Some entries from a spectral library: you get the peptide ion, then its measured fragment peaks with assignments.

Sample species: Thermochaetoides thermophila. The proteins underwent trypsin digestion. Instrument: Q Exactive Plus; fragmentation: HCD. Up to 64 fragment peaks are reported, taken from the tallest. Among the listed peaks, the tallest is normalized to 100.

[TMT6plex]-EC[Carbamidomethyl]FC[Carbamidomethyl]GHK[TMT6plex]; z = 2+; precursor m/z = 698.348
110.071 12 <immonium H>
136.075 6
141.101 6
155.125 5
169.097 9
173.149 5
173.469 22
175.118 7
178.053 14
230.169 44 <intact tag>
248.179 13
270.155 5
272.170 7
278.050 6
306.207 13
331.216 7 <a1>
344.284 8
359.212 16 <b1>
373.740 5
374.241 5
376.274 31 <y1>
387.736 8
416.247 8
447.310 8
487.305 5
495.292 5
513.331 10 <y2>
519.242 12 <b2>
560.395 6
563.319 6
570.356 12 <y3>
571.279 11
611.407 5
615.364 7
620.286 5
620.791 5
621.288 6
631.301 6
652.842 9
666.313 8 <b3>
688.452 6
689.342 9 <parent-H2O^2>
730.387 14 <y4>
743.424 9
759.488 8
798.344 6 <a4>
815.344 13
826.343 9 <b4>
830.526 6
877.455 9 <y5>
883.365 17 <b5>
992.423 10 <a6>
1020.417 21 <b6>
1035.429 7
1037.486 19 <y6>
1038.440 12
1166.525 13
1193.503 5
1223.548 9
1237.558 8
1238.562 33
1239.562 34
1240.570 68
1241.570 100
Certainty: 0.99

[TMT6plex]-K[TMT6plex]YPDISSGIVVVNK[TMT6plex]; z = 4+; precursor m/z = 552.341
110.071 4
171.149 7 <int(VV-CO)>
173.466 8
175.119 2
199.144 5 <int(VV)>
214.118 3 <int(VN)>
230.170 11 <intact tag>
245.149 3
248.180 3
261.168 3
295.196 2 <y3^2>
325.186 2
344.108 2
376.275 31 <y1>
422.259 3
446.746 2
460.744 8
473.292 6 <y2-NH3>
481.788 18 <b4^2>
489.315 3
490.318 69 <y2>
501.286 4
505.317 14
533.778 2
534.279 11
538.332 6 <b5^2>
548.060 2
549.321 2
572.360 4 <y3-NH3>
581.847 4 <b6^2>
588.384 2
589.386 47 <y3>
604.386 6
616.352 2 <b7-H2O^2>
625.363 8 <b7^2>
639.344 5
640.382 3
644.868 12 <b8-H2O^2>
647.430 3
653.373 11
653.873 99 <b8^2>
682.369 2
688.455 22 <y4>
696.366 7
696.418 23
701.405 2 <b9-H2O^2>
709.915 10
710.415 100 <b9^2>
718.428 5
723.766 4
745.887 2
745.954 2
746.403 2
748.873 3
759.449 6
759.949 56 <b10^2>
783.424 4
787.523 3 <y5>
802.925 2
809.483 8 <b11^2>
832.434 7
920.481 3
1067.553 3
1306.739 4 <b8>
Certainty: 0.99

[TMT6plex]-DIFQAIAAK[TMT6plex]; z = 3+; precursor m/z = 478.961
115.086 2 <int(AA-CO)>
120.081 20 <immonium F>
143.081 1 <int(AA)>
157.133 5 <int(AI-CO)>
173.467 1
185.128 4 <int(AI)>
230.170 7 <intact tag>
276.134 2 <int(FQ)>
303.178 7
311.691 3
345.196 7 <b1>
367.207 10
375.272 1
376.275 29 <y1>
402.725 5
430.285 5 <a2>
446.309 2
447.312 55 <y2>
457.274 2
458.280 44 <b2>
500.339 1 <y3-H2O>
517.346 4
518.349 100 <y3>
577.354 4 <a3>
604.347 2
605.349 52 <b3>
622.375 10
631.433 15 <y4>
702.470 10 <y5>
705.413 7 <a4>
732.406 3
733.407 58 <b4>
759.423 2
760.455 1
776.450 8 <a5>
787.418 3 <b5-NH3>
803.442 3
804.444 64 <b5>
917.531 2 <b6>
Certainty: 0.99

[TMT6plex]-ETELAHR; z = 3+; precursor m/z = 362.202
102.055 13 <immonium E>
110.071 27 <immonium H>
112.087 4 <immonium R-NH3>
116.070 3
143.110 2
155.093 3
156.076 4
156.592 18 <y2^2>
157.108 3 <y1-H2O>
158.092 9 <y1-NH3>
166.061 3
175.119 67 <y1>
181.108 5 <int(AH-CO)>
192.077 6
192.111 8 <y3^2>
197.128 3
198.625 3
207.631 6
209.103 22 <int(AH)>
212.623 2
230.170 26 <intact tag>
247.196 2
248.180 4
248.653 3 <y4^2>
252.145 8
277.140 5
278.124 4
294.167 5 <y2-H2O>
295.151 15 <y2-NH3>
312.177 44 <y2>
322.187 3 <int(LAH)>
323.182 3
331.217 21 <a1>
348.177 5
358.208 2
359.212 58 <b1>
366.187 11 <y3-NH3>
376.275 2
383.214 100 <y3>
388.238 2
416.233 18
416.269 4
432.264 25 <a2>
442.249 28 <b2-H2O>
459.256 2
460.259 82 <b2>
477.286 5
479.271 4 <y4-NH3>
496.298 34 <y4>
506.282 2
517.281 5
527.264 5
543.297 4
545.276 9
560.305 2
561.307 47 <a3>
571.292 9 <b3-H2O>
588.299 5
589.302 98 <b3>
607.331 6 <y5-H2O>
625.341 4 <y5>
656.381 3
674.391 5 <a4>
702.386 9 <b4>
Certainty: 0.99

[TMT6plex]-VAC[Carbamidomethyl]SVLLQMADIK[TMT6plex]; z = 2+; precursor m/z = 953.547
105.949 9
105.954 5
106.005 9
106.009 5
110.071 3
120.081 3
136.076 4
159.091 3
173.149 5
173.466 15
175.156 2
176.159 3
229.167 3
230.170 68 <intact tag>
248.180 6
301.243 25 <a1>
329.238 43 <b1>
372.279 4 <a2>
376.275 55 <y1>
400.275 26 <b2>
486.790 3
488.356 6
489.359 100 <y2>
532.309 7 <a3>
556.329 3
560.305 21 <b3>
604.386 20 <y3>
619.343 7 <a4>
629.327 4 <b4-H2O>
647.338 38 <b4>
675.423 25 <y4>
718.411 21 <a5>
720.391 3
728.396 7 <b5-H2O>
745.401 4 <y11-NH3^2>
746.406 61 <b5>
790.396 3
806.464 35 <y5>
831.495 6 <a6>
858.491 4
859.490 72 <b6>
899.544 4
903.482 3
916.513 5 <y6-H2O>
917.497 12 <y6-NH3>
934.523 33 <y6>
944.545 11 <parent-H2O^2>
945.040 20 <parent-NH3^2>
967.505 3
972.574 46 <b7>
989.594 9
1047.606 35 <y7>
1072.644 3 <a8>
1100.632 32 <b8>
1160.690 31 <y8>
1231.673 14 <b9>
1259.758 7 <y9>
1302.713 9 <b10>
1346.789 11 <y10>
1417.736 34 <b11>
1506.820 8 <y11>
1530.821 5 <b12>
1577.857 12 <y12>
1748.961 3
Certainty: 0.99